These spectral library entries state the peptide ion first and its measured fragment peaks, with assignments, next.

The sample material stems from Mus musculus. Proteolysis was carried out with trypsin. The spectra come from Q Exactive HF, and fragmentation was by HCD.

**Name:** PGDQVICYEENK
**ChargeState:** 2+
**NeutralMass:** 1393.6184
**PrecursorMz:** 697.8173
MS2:
1) 101.071,32% (Imm-Q)
2) 110.072,100%
3) 127.087,13% (a2)
4) 129.102,35% (y1-18)
5) 130.086,21% (y1-17)
6) 136.076,7% (Imm-Y)
7) 147.113,43% (y1)
8) 155.082,14% (b2)
9) 166.097,7%
10) 187.144,9%
11) 195.087,12%
12) 211.120,10%
13) 217.917,20%
14) 226.118,11%
15) 239.114,70%
16) 260.196,27%
17) 261.156,12% (y2)
18) 270.108,17% (b3)
19) 283.139,9%
20) 290.161,12%
21) 315.203,32%
22) 340.162,7%
23) 370.245,9%
24) 371.230,15%
25) 388.255,17%
26) 398.168,16% (b4)
27) 425.252,11%
28) 445.726,16%
29) 446.234,11%
30) 453.249,8%
31) 454.733,8%
32) 469.241,7% (a5)
33) 487.323,7%
34) 497.234,14% (b5)
35) 574.360,8%
36) 594.297,8%
37) 653.340,11%
38) 669.368,26%
39) 679.362,7%
40) 680.375,11%
41) 688.404,15%
42) 688.886,63%
43) 707.386,11%
44) 756.424,36%
45) 785.315,11% (y6)
46) 801.488,10%
47) 821.423,7%
48) 890.446,11%
49) 898.383,16%
50) 908.460,10%
51) 915.519,17%
52) 941.507,25%
53) 989.529,12%
54) 1007.539,10%
55) 1026.562,8%
56) 1043.582,18%
57) 1047.469,9%
58) 1054.580,7%
59) 1111.604,14%
60) 1117.571,7%
61) 1135.588,13%
62) 1156.668,36%
63) 1257.720,22%
64) 1297.566,7% (y11)
Match probability: 0.99

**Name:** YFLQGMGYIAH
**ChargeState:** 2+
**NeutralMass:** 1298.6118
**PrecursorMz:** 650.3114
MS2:
1) 101.071,10% (Imm-Q)
2) 102.055,12%
3) 103.021,5%
4) 104.053,7% (Imm-M)
5) 110.072,34% (Imm-H)
6) 120.081,48% (Imm-F)
7) 129.102,21%
8) 130.086,13%
9) 131.118,5%
10) 134.993,5%
11) 136.076,80% (Imm-Y)
12) 147.113,25%
13) 156.077,44% (y1)
14) 169.097,8%
15) 173.128,5%
16) 183.149,5%
17) 186.087,6% (int(QG))
18) 190.053,14%
19) 197.129,4%
20) 199.180,6%
21) 201.123,6%
22) 209.103,4% (y2-18)
23) 215.139,6%
24) 217.174,33%
25) 227.114,34% (y2)
26) 233.165,9% (int(FL-28))
27) 237.123,13%
28) 242.150,11% (int(LQ))
29) 244.165,5%
30) 258.144,4%
31) 261.159,6% (int(FL))
32) 265.119,11%
33) 283.144,100% (a2)
34) 283.180,5%
35) 301.308,6%
36) 301.347,5%
37) 311.139,69% (b2)
38) 334.177,4% (int(GYI))
39) 340.200,14% (y3)
40) 409.154,6% (int(GMGY))
41) 424.223,8% (b3)
42) 429.699,9%
43) 492.191,6%
44) 520.188,11%
45) 522.239,6%
46) 560.281,18% (y5)
47) 593.281,6%
48) 607.875,8%
49) 630.328,5%
50) 633.277,4%
51) 634.589,5%
52) 691.323,7% (y6)
53) 706.377,6%
54) 748.344,40% (y7)
55) 791.405,6%
56) 791.746,8%
57) 806.437,9%
58) 829.436,7%
59) 858.392,8%
60) 859.377,22% (y8-17)
61) 876.412,5%
62) 880.939,4%
63) 989.487,15% (y9)
64) 1036.540,6%
Match probability: 0.99

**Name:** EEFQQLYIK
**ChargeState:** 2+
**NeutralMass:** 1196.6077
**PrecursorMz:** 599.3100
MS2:
1) 101.071,18% (Imm-Q)
2) 102.055,11% (a1)
3) 110.072,68%
4) 120.081,100% (Imm-F)
5) 129.066,9%
6) 129.102,30% (y1-18)
7) 130.086,29% (y1-17)
8) 136.076,17% (Imm-Y)
9) 141.102,17%
10) 147.113,51% (y1)
11) 165.102,8%
12) 169.097,35%
13) 173.128,8%
14) 187.144,17%
15) 195.076,10%
16) 213.087,17%
17) 215.139,14%
18) 226.119,8%
19) 231.095,18% (a2)
20) 240.097,9%
21) 241.081,16% (b2-18)
22) 249.123,8%
23) 253.093,61%
24) 259.090,16% (b2)
25) 260.197,20% (y2)
26) 268.165,8%
27) 276.134,19%
28) 301.324,17%
29) 324.129,11%
30) 334.151,9%
31) 335.156,9%
32) 352.161,24%
33) 353.163,26%
34) 395.165,14%
35) 400.161,10%
36) 401.163,18%
37) 405.216,7% (int(QLY))
38) 423.261,22% (y3)
39) 424.235,10%
40) 451.230,20%
41) 452.233,49%
42) 477.229,8%
43) 478.282,23%
44) 499.226,10%
45) 500.232,49%
46) 516.239,7%
47) 536.345,16% (y4)
48) 554.280,8%
49) 555.963,30%
50) 556.299,20%
51) 571.310,28%
52) 581.210,8%
53) 590.314,11% (precursor-18^2)
54) 636.293,10%
55) 644.269,7% (b5-18)
56) 647.384,12% (y5-17)
57) 664.406,20% (y5)
58) 689.371,9%
59) 775.433,19% (y6-17)
60) 792.460,16% (y6)
61) 930.526,20%
62) 939.526,15% (y7)
63) 1029.591,14%
64) 1100.626,9%
Match probability: 0.99

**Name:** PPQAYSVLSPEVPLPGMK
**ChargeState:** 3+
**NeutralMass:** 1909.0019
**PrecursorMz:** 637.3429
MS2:
1) 101.071,8% (Imm-Q)
2) 102.055,10% (Imm-E)
3) 110.072,9%
4) 120.081,100%
5) 129.102,16% (y1-18)
6) 130.086,12% (y1-17)
7) 136.076,42% (Imm-Y)
8) 147.113,19% (y1)
9) 171.149,17%
10) 173.129,8%
11) 199.108,7%
12) 199.144,7%
13) 201.123,7%
14) 203.066,6%
15) 207.113,6%
16) 211.145,6%
17) 219.113,8%
18) 226.155,6%
19) 227.102,22%
20) 229.119,9%
21) 244.166,21%
22) 249.161,7%
23) 258.109,10%
24) 267.116,7%
25) 294.182,7%
26) 301.313,36%
27) 301.356,6%
28) 326.171,6% (int(PEV))
29) 327.205,8%
30) 354.130,11%
31) 392.184,6%
32) 408.224,8%
33) 421.172,10%
34) 432.227,37% (y4)
35) 456.245,6%
36) 461.799,5%
37) 479.261,12%
38) 484.268,12% (y9^2)
39) 557.270,6% (b5)
40) 564.266,5%
41) 619.301,7%
42) 626.299,6% (b6-18)
43) 642.361,38% (y6)
44) 643.349,14%
45) 644.312,9%
46) 677.355,7%
47) 705.350,9%
48) 715.377,6% (a7)
49) 725.361,9% (b7-18)
50) 739.392,5%
51) 741.429,11% (y7)
52) 743.370,16% (b7)
53) 757.353,11%
54) 783.410,9%
55) 844.380,27%
56) 846.399,8%
57) 847.416,8%
58) 856.461,6% (b8)
59) 870.473,6% (y8)
60) 919.466,6%
61) 922.589,8%
62) 967.522,11% (y9)
63) 991.461,6%
64) 992.452,6%
Match probability: 0.99

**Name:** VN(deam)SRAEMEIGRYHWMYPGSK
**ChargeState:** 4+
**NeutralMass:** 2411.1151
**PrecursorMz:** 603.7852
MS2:
1) 102.055,23% (Imm-E)
2) 104.053,18% (Imm-M)
3) 110.072,40% (Imm-H)
4) 120.081,29%
5) 129.102,59% (y1-18)
6) 130.086,37% (y1-17)
7) 136.076,34% (Imm-Y)
8) 147.113,50% (y1)
9) 159.092,90% (Imm-W)
10) 173.129,13%
11) 185.165,21%
12) 187.108,12% (a2)
13) 197.128,20%
14) 201.124,10%
15) 213.160,15%
16) 215.139,47% (int(EI-28))
17) 216.138,13% (y2-18)
18) 216.826,56%
19) 234.145,18% (y2)
20) 243.134,14% (int(EI))
21) 244.166,14%
22) 301.320,19%
23) 370.208,13% (y4-18)
24) 388.219,100% (y4)
25) 426.190,14% (y7-17^2)
26) 444.220,13% (int(SRAE))
27) 451.260,15%
28) 506.249,14%
29) 506.575,11%
30) 550.262,22% (y18^4)
31) 550.511,21% (y18^4 M+1)
32) 551.283,36% (y5)
33) 577.606,14% (b14^3)
34) 597.636,13%
35) 598.401,31%
36) 651.820,11%
37) 656.319,11%
38) 658.316,23% (b6)
39) 665.822,38%
40) 682.324,27% (y6)
41) 691.331,22% (y11^2)
42) 704.323,16%
43) 711.487,10%
44) 717.320,34%
45) 733.348,32% (y18^3)
46) 734.005,27%
47) 737.355,10%
48) 747.866,15% (y12^2)
49) 748.369,20% (y12^2 M+1)
50) 758.864,23%
51) 765.683,13%
52) 771.690,54% (y19^3)
53) 772.865,80% (b13^2)
54) 783.399,11%
55) 783.899,17%
56) 789.369,13% (b7)
57) 812.379,11% (y13^2)
58) 824.380,10%
59) 868.406,12% (y7)
60) 905.904,14%
61) 918.400,17% (b8)
62) 931.424,16% (b15^2)
63) 963.419,16%
64) 1013.457,12% (b9-18)
Match probability: 0.95